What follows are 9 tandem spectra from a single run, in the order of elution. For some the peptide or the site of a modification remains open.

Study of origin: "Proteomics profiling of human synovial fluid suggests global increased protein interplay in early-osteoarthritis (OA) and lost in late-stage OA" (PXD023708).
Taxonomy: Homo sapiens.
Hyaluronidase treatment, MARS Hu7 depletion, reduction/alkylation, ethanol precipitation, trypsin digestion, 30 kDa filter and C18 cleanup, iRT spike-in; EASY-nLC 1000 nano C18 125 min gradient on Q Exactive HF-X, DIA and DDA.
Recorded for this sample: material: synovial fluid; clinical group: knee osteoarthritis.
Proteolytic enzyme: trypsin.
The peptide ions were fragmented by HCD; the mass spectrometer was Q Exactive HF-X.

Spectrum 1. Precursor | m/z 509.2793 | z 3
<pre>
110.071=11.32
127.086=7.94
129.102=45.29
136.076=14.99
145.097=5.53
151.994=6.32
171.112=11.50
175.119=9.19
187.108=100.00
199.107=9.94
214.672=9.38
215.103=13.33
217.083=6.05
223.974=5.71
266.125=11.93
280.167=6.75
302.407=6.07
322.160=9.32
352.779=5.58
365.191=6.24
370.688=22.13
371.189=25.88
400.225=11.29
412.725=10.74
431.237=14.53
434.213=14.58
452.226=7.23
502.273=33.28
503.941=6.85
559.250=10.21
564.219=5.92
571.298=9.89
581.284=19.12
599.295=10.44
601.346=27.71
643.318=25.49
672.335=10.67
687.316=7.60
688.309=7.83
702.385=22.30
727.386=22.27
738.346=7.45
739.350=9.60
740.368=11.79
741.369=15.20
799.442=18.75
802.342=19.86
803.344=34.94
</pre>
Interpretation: [+57.0215]-AHVSFKPTVAQQR, tentative; AH[+57.0215]VSFKPTVAQQR, speculative
The peaks do not settle the modification site.
Marked peaks (top candidate): y1 175.12; y3 431.24; y4 502.27; y5 601.35; y6 702.39; y7 799.44; y7(2+) 400.23; b2 266.13; b3 365.19; b4 452.23; b5 599.30; b6 727.39; b7(2+) 412.73; b4-18 434.21; b5-18 581.28; a5 571.30; Imm-H 110.07

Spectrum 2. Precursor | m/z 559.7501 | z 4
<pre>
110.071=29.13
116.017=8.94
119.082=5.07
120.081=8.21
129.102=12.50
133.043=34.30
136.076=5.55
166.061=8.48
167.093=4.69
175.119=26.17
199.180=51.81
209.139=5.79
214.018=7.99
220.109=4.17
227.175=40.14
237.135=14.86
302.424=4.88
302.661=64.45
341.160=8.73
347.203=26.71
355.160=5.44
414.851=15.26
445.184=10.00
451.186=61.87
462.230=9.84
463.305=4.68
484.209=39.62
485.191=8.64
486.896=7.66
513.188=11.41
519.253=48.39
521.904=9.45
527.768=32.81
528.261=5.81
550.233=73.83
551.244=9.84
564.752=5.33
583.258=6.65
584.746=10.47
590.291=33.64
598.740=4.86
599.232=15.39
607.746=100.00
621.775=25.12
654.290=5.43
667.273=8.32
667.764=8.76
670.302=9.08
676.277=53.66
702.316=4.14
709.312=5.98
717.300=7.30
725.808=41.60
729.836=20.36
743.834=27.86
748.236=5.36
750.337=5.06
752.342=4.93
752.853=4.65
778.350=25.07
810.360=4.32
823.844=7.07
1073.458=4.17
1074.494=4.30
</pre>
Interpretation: TC[+57.0215]NHPVPQH[+57.0215]GGPFC[+57.0215]AGDATR, fair
Marked peaks: y1 175.12; y3 347.20; y4 462.23; y5 519.25; y6 590.29; b4 513.19; b6 709.31; b6(2+) 355.16; b9(2+) 564.75; b11(2+) 621.78; b11(3+) 414.85; b12(2+) 670.30; b13(2+) 743.83; b14(2+) 823.84; b10-17(2+) 584.75; a4 485.19; Imm-H 110.07; Imm-F 120.08; Imm-C(cam) 133.04

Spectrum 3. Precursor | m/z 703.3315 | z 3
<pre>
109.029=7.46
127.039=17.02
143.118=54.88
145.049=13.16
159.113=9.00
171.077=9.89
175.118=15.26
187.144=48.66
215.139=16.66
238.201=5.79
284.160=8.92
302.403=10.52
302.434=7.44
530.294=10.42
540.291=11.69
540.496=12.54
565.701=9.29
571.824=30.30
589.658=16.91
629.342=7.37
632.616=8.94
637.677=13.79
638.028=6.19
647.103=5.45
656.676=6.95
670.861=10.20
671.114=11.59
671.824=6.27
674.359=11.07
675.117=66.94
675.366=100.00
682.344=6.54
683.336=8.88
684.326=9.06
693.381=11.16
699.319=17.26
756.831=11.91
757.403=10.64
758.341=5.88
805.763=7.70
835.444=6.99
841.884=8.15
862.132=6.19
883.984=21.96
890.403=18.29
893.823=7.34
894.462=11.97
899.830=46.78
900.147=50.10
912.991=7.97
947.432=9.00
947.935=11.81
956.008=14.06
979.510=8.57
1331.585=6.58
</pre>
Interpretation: TINPAVDHC[+57.0215]C[+57.0215]K[+57.0215]TNFAFR, speculative; TINPAVDH[+57.0215]C[+57.0215]C[+57.0215]KTNFAFR, speculative
The peaks do not settle the modification site.
Marked peaks (top candidate): y1 175.12; y4 540.29; y10(2+) 699.32; y11(2+) 756.83; y13(2+) 841.88; y14(2+) 890.40; y15(2+) 947.43; b2 215.14; a2 187.14; y15(2+) iso1 947.94

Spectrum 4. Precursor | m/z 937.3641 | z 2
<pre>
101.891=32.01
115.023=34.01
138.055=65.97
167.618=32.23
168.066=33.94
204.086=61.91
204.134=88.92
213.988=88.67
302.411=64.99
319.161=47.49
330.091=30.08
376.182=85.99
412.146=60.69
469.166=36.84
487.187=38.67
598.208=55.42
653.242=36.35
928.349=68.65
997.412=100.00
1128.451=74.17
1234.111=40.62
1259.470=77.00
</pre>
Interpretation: QGEN[+0.9840]GQMMSC[+57.0215]TC[+57.0215]LGN[+0.9840]GK, fair; QGENGQ[+0.9840]MMSC[+57.0215]TC[+57.0215]LGN[+0.9840]GK, speculative
The peaks do not settle the modification site.
Marked peaks (top candidate): y2 204.13; y3 319.16; y4 376.18; y9 997.41; y10 1128.45; y11 1259.47; b5 487.19; b4-18 412.15; b5-18 469.17; b6-17 598.21; p-18(2+) 928.35

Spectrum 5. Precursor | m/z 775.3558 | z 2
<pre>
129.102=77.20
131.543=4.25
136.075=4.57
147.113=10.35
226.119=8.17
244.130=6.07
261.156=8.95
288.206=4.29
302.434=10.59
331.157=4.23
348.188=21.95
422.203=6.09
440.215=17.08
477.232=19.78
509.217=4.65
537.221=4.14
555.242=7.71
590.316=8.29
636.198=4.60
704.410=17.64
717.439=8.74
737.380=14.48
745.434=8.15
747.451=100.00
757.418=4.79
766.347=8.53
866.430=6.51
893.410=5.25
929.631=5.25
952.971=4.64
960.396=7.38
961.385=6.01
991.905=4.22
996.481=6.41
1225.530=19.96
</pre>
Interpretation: VN[-17.0265]KDDEEFIESNK, fair
Marked peaks: y1 147.11; y2 261.16; y3 348.19; y4 477.23; y5 590.32; y6 737.38; y7 866.43; y10 1225.53; b4 440.22; b5 555.24; b8 960.40; y1-18 129.10; y2-17 244.13; b4-18 422.20; p-18(2+) 766.35

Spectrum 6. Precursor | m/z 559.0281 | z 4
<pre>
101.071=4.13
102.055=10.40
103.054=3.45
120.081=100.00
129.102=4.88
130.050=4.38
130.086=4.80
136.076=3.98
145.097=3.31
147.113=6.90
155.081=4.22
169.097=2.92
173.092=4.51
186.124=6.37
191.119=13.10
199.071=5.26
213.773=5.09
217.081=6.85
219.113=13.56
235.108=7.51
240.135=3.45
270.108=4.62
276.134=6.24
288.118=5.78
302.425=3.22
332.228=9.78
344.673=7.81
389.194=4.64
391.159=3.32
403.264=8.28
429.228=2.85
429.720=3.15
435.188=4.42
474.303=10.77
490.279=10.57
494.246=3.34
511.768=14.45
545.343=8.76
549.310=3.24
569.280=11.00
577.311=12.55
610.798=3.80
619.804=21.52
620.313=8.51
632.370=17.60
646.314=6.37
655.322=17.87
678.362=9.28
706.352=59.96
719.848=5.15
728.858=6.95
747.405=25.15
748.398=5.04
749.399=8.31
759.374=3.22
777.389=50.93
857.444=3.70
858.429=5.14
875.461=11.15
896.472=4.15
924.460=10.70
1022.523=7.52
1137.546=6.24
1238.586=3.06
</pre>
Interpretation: RLYGSEAFATDFQDSAAAK[+57.0215]K, good
Marked peaks: y1 147.11; y2 332.23; y3 403.26; y4 474.30; y5 545.34; y6 632.37; y7 747.41; y8 875.46; y9 1022.52; y9(2+) 511.77; y10 1137.55; y10(2+) 569.28; y11 1238.59; y11(2+) 619.80; y12(2+) 655.32; y13(2+) 728.86; b4 490.28; b5 577.31; b6 706.35; b7 777.39; b7(2+) 389.19; b8 924.46; y1-18 129.10; y1-17 130.09; y8-18 857.44; y8-17 858.43; y8-18(2+) 429.23; y8-17(2+) 429.72; y11-18(2+) 610.80; y12-18(2+) 646.31; y13-18(2+) 719.85; b6-18(2+) 344.67; b7-18 759.37; a5 549.31; a7 749.40; internal AT-28 145.10; internal AT-18 155.08; internal AT 173.09; internal AF-28 191.12; internal SE-18 199.07; internal SE 217.08; internal AF 219.11; internal SEA-18 270.11; internal FQ 276.13; internal SEA 288.12; internal DFQ 391.16; internal SEAF 435.19; Imm-Q 101.07; Imm-E 102.06; Imm-F 120.08; Imm-Y 136.08

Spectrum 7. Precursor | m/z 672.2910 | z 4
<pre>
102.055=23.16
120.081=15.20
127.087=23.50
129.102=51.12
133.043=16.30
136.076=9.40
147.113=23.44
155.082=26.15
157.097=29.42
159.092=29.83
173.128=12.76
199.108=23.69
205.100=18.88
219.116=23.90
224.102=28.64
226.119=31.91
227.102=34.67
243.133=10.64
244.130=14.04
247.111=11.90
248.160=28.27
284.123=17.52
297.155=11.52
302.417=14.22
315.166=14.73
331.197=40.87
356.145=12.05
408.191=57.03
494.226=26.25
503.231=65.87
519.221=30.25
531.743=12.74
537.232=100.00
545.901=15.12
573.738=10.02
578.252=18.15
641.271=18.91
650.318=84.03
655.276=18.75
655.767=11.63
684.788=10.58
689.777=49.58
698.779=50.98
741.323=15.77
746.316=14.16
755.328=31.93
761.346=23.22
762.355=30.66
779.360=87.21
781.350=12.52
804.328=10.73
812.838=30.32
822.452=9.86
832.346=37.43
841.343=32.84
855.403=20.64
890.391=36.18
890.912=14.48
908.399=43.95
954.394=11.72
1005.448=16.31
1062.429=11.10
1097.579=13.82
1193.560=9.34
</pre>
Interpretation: DKATFGC[+57.0215]H[+57.0215]DGYSLDGPEEIEC[+57.0215]TK, fair; DKATFGC[+57.0215]HD[+57.0215]GYSLDGPEEIEC[+57.0215]TK, speculative
The peaks do not settle the modification site.
Marked peaks (top candidate): y1 147.11; y2 248.16; y3 408.19; y4 537.23; y5 650.32; y6 779.36; y7 908.40; y8 1005.45; y8(2+) 503.23; y9(2+) 531.74; y18(2+) 1062.43; b2 244.13; b3 315.17; b10(2+) 573.74; b11(2+) 655.28; b12(2+) 698.78; b13(2+) 755.33; b14(2+) 812.84; b15(2+) 841.34; b17(2+) 954.39; y1-18 129.10; y4-18 519.22; y6-18 761.35; y7-18 890.39; y8-18(2+) 494.23; b2-18 226.12; b2-17 227.10; b3-18 297.16; b12-18(2+) 689.78; b13-18(2+) 746.32; b14-17(2+) 804.33; b15-18(2+) 832.35; internal GP-28 127.09; internal GP 155.08; internal EI 243.13; internal GPE 284.12; internal PEE 356.15; Imm-E 102.06; Imm-F 120.08; Imm-C(cam) 133.04; Imm-Y 136.08

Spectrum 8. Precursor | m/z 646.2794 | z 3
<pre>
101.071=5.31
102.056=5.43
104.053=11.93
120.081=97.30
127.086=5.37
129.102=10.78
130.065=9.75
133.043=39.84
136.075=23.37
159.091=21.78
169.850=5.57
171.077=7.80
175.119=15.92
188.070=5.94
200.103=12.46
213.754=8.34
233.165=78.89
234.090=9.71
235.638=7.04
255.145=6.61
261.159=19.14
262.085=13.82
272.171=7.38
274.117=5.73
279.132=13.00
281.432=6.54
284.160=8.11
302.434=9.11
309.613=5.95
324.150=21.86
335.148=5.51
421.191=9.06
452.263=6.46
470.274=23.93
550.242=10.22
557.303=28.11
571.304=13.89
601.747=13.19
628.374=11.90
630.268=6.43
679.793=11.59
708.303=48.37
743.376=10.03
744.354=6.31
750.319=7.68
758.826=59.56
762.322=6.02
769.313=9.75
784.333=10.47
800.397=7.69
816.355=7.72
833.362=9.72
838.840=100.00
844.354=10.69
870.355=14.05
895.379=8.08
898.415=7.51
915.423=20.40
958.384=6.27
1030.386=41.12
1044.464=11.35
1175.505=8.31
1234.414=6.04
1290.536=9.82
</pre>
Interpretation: unknown

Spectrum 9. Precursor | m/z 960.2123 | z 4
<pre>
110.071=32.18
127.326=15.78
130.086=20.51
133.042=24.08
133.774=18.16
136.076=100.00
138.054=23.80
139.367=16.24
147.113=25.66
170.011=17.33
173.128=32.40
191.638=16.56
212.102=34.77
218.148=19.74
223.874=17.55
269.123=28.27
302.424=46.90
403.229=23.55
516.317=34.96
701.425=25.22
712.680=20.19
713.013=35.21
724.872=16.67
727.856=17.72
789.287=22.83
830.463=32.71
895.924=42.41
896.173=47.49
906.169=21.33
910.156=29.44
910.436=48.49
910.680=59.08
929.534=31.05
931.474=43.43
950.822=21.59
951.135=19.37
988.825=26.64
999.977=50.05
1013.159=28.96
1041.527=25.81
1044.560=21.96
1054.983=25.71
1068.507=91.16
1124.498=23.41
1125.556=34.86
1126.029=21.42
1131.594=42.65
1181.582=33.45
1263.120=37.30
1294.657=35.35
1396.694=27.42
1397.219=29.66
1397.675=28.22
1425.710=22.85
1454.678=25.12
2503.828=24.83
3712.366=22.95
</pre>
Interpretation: not identified